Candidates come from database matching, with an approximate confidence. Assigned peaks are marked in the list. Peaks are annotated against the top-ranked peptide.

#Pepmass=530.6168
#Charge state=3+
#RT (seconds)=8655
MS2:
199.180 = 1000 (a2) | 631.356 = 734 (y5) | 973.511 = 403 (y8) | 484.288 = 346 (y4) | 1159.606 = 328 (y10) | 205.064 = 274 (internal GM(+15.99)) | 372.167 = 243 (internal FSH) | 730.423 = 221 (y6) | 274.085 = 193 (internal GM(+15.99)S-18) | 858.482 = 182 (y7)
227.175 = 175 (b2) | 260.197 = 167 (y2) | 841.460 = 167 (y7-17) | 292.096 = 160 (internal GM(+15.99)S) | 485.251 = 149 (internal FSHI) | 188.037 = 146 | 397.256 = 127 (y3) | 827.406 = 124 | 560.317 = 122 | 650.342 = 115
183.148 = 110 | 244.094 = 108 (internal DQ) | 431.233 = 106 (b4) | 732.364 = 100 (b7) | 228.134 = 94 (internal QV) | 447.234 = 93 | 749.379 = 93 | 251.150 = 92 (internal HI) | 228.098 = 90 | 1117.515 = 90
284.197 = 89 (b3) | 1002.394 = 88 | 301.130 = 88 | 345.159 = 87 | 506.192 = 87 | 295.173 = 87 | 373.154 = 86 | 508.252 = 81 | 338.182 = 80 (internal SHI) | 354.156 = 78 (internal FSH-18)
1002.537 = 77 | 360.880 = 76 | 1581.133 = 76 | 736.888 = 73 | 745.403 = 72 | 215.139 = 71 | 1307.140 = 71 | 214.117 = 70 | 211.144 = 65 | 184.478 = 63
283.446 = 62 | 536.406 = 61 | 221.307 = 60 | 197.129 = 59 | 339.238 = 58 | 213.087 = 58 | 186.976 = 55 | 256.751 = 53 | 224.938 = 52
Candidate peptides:
* LIGM(+15.99)SVDQVFSHIK | 0.99
Calculated mass: 1588.8283 Da
Matched intensity: 67%
Precursor neutral mass: 1588.829 Da
Order not shown by the fragments: S5-V6, I13-K14

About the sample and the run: The sample was obtained from Chlorobaculum tepidum TLS. Recorded for this sample: material: whole cell lysate; time: 40 hours post incubation. The enzyme used for digestion was trypsin. Fragmentation method: HCD.